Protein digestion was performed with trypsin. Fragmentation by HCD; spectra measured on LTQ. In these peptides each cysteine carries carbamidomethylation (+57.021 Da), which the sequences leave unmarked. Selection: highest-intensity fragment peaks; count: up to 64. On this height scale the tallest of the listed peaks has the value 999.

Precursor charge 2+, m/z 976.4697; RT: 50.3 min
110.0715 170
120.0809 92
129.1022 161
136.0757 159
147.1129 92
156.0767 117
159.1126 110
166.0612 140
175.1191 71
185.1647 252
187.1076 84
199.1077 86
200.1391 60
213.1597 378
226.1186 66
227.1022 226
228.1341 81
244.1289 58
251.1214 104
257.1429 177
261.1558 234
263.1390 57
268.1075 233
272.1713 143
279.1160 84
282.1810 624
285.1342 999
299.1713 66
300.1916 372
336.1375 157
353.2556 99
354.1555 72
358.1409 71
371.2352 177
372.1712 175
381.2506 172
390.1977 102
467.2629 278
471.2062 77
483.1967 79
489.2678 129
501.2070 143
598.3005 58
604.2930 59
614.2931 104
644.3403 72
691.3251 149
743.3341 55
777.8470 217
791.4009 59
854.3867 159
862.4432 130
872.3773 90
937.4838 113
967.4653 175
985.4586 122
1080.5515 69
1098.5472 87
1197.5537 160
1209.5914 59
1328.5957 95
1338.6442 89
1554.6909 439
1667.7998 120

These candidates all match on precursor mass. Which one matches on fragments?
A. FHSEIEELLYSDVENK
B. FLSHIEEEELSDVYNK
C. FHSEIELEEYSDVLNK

A, which is FHSEIEELLYSDVENK. Matched b and y ion counts: 20 for A, 5 for B and 12 for C.

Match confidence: 99%
Annotation:
| m/z | ion |
|---|---|
| 147.11 | y1 |
| 261.16 | y2 |
| 390.20 | y3 |
| 489.27 | y4 |
| 604.29 | y5 |
| 691.33 | y6 |
| 854.39 | y7 |
| 967.47 | y8 |
| 1080.55 | y9 |
| 1209.59 | y10 |
| 1338.64 | y11 |
| 1667.80 | y14 |
| 285.13 | b2 |
| 372.17 | b3 |
| 501.21 | b4 |
| 614.29 | b5 |
| 743.33 | b6 |
| 872.38 | b7 |
| 985.46 | b8 |
| 1098.55 | b9 |
| 129.10 | y1-H2O |
| 244.13 | y2-NH3 |
| 354.16 | b3-H2O |
| 483.20 | b4-H2O |
| 257.14 | a2 |
| 110.07 | immonium H |
| 120.08 | immonium F |
| 136.08 | immonium Y |